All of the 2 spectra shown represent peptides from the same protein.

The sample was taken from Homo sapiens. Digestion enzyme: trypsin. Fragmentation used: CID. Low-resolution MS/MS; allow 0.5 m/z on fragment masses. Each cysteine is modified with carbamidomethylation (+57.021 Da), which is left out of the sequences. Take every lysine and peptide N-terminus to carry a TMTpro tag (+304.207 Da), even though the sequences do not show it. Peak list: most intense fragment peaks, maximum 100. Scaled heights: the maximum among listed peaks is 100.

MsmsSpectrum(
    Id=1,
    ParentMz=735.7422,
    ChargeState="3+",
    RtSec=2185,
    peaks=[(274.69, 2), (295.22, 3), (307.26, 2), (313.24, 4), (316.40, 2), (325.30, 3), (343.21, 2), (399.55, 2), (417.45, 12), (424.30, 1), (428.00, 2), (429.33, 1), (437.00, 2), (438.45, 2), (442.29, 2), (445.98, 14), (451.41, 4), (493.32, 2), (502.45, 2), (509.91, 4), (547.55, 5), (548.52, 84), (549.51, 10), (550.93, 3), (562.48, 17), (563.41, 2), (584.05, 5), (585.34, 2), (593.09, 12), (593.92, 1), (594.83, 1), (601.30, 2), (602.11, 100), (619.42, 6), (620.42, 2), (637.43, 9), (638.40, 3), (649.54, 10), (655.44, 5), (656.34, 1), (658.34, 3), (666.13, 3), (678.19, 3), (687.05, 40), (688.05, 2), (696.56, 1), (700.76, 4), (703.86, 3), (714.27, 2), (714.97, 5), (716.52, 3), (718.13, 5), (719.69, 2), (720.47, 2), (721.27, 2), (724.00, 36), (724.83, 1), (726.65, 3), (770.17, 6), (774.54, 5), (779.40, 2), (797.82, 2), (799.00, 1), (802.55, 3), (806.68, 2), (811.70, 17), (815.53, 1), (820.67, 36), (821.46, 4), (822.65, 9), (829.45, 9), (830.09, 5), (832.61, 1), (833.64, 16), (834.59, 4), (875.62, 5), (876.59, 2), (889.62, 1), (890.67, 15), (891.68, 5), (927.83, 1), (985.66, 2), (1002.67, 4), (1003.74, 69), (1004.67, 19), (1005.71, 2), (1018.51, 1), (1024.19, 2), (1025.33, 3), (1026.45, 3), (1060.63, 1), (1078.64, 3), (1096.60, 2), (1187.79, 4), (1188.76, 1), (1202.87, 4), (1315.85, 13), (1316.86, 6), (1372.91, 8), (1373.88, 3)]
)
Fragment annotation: y3^2+ (325.30), y5^2+ (417.45), y6^2+ (445.98), y1 (451.41), y7^2+ (509.91), y2 (548.52), y2 13C (549.51), b8^2+ (550.93), b3 (562.48), b3 13C (563.41), y9-18^2+ (593.09), y9^2+ (602.11), y3 (649.54), y10^2+ (666.13), b11^2+ (687.05), y11^2+ (716.52), b5 (774.54), b14-18^2+ (820.67), y13^2+ (822.65), b14^2+ (829.45), y5 (833.64), y5 13C (834.59), b6 (875.62), b6 13C (876.59), y6 (890.67), y6 13C (891.68), b7-18 (985.66), b7 (1003.74), b7 13C (1004.67), b9 (1187.79), b9 13C (1188.76), y9 (1202.87), b10 (1315.85), b10 13C (1316.86), b11 (1372.91), b11 13C (1373.88)
Peptide call: GSLPDTQPSQGPSTPK (prob. 0.99)

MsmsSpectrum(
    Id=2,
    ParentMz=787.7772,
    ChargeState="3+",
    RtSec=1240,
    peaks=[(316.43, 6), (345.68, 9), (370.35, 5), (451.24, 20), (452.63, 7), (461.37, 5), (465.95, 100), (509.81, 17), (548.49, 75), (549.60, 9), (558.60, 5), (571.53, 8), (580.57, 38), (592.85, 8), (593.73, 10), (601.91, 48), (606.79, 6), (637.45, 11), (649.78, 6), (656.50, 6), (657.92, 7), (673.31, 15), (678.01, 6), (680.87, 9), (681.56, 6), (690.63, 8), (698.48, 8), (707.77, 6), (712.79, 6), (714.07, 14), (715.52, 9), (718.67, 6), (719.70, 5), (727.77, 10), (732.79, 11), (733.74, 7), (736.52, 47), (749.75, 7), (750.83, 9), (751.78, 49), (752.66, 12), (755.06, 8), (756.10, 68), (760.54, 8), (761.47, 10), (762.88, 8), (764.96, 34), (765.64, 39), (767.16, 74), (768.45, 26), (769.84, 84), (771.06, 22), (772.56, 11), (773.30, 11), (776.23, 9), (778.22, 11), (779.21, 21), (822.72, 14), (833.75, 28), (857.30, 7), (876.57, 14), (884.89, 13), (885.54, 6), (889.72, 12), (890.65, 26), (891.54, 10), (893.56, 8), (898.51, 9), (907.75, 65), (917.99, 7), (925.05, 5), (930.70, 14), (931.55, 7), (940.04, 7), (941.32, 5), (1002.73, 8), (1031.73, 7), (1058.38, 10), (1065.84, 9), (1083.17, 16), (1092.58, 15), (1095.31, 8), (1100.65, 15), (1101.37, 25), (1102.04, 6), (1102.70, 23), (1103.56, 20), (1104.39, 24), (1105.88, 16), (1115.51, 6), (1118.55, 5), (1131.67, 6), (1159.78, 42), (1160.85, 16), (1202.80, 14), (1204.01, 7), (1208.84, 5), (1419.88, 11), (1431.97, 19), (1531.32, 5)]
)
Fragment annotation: b1 (461.37), b6^2+ (465.95), y2 (548.49), y2 13C (549.60), b8-18^2+ (571.53), b8^2+ (580.57), y9^2+ (601.91), y4 (736.52), b12-18^2+ (756.10), b12^2+ (764.96), y13^2+ (822.72), y5 (833.75), b14^2+ (857.30), y6 (890.65), y6 13C (891.54), b15^2+ (907.75), b6 (930.70), b6 13C (931.55), b7 (1031.73), b8 (1159.78), b8 13C (1160.85), y9 (1202.80), y11 (1431.97)
Peptide call: RGSLPDTQPSQGPSTPK (prob. 0.99)

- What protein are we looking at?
  Kinesin-like protein KIF18B (KIF18B, Q86Y91).

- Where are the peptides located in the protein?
  RGSLPDTQPSQGPSTPK (660-676), GSLPDTQPSQGPSTPK (661-676).

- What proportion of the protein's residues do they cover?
  2% of the sequence (17 out of 852 residues).